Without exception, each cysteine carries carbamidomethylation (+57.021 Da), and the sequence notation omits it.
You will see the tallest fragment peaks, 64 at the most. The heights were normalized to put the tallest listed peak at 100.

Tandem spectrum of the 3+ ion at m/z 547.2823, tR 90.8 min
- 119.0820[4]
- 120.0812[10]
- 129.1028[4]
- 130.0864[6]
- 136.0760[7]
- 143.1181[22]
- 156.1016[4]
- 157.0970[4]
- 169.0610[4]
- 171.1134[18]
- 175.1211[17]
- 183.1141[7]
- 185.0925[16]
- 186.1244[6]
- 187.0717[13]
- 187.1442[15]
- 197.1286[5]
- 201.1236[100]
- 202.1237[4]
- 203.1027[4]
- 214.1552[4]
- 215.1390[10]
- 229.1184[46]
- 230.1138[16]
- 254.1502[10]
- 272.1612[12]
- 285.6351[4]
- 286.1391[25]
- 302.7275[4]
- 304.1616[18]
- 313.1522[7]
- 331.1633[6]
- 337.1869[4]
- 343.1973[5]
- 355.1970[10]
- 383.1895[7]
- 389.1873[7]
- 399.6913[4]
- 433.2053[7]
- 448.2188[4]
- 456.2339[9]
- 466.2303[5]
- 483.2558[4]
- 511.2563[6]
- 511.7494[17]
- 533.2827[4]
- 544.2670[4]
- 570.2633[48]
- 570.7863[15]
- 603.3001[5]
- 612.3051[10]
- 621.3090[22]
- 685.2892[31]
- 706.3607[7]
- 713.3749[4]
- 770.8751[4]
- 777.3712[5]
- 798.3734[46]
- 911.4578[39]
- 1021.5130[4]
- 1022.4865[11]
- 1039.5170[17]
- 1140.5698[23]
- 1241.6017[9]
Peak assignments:
- y1 +R, 175.1211
- y2 +E, 304.1616
- y3 +E, 433.2053
- y4 +H, 570.2633
- y4^2, 285.6351
- y5 +D, 685.2892
- y6 +L, 798.3734
- y6^2, 399.6913
- y7 +L, 911.4578
- y7^2, 456.2339
- y8 +Q, 1039.5170
- y9 +T, 1140.5698
- y9^2, 570.7863
- y10 +T, 1241.6017
- y10^2, 621.3090
- y12^2 +GL, 706.3607
- b2 +VE, 229.1184
- b3 +G, 286.1391
- y8-H2O, 1021.5130
- y8-NH3, 1022.4865
- y8-H2O^2, 511.2563
- y8-NH3^2, 511.7494
- y10-H2O^2, 612.3051
- a2, 201.1236
- internal GL-CO, 143.1181
- internal EG-H2O, 169.0610
- internal GL, 171.1134
- internal TT-H2O, 185.0925
- internal EG, 187.0717
- internal LT-CO, 187.1442
- internal LT-H2O, 197.1286
- internal TT, 203.1027
- internal LT, 215.1390
- internal TQ, 230.1138
- internal GLT-H2O, 254.1502
- internal GLT, 272.1612
- internal TTQ-H2O, 313.1522
- internal TTQ, 331.1633
- internal TQL, 343.1973
Interpretation: VEGLTTQLLDHEER
ID confidence: high
Theoretical neutral mass: 1638.8213 Da | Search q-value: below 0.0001 | Observed mass: 1638.825 Da | Residues the ladder does not order: V1-E2

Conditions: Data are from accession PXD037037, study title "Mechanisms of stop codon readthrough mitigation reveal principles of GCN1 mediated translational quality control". The study's record names Caenorhabditis elegans and Homo sapiens. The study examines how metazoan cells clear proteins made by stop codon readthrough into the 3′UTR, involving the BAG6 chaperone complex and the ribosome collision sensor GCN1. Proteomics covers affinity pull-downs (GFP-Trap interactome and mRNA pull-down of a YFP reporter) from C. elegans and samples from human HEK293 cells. Cleaved with trypsin. Mass spectrometer Q Exactive HF, fragmentation HCD.